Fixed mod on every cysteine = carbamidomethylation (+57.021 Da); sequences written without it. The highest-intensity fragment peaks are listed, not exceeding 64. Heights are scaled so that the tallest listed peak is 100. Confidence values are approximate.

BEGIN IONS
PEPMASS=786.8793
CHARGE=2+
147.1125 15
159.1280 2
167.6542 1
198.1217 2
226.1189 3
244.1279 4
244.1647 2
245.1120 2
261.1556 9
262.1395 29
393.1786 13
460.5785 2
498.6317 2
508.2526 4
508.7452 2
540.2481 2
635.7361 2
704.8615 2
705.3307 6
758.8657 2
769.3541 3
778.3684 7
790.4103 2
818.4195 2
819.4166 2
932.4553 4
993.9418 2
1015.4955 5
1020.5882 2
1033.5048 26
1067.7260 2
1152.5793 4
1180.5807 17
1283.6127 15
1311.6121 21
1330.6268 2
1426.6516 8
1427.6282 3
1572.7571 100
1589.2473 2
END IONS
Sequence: RYEQQLNTFMN(+0.98)K
Probability correct: 99%
Alternatives: nothing close
Error: +2.4 ppm
Order taken from the database: R1-Q5
Peaks accounted for: y1 (147.1125); y2 (262.1395); y3 (393.1786); y4 (540.2481); b5 (705.3307); b6 (818.4195); b7 (932.4553); b8 (1033.5048); b9 (1180.5807); b10 (1311.6121); b11 (1426.6516); y2-18 (244.1279); y2-17 (245.1120); b8-18 (1015.4955); b8-18(2+) (508.2526); b8-17(2+) (508.7452); a9 (1152.5793); a10 (1283.6127); prec-17(2+) (778.3684)

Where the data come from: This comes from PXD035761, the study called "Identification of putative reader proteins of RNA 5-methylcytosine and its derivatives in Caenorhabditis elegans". The biological material was derived from Caenorhabditis elegans. Experimental condition: material: whole worm lysate, RNA bait pulldown; time: gravid adult; medium: NGM plates with E. coli HB101. Digested with trypsin. Acquisition instrument: Q Exactive. The peak lists were processed by MaxQuant, which moves fragments of known charge to their 1+ m/z.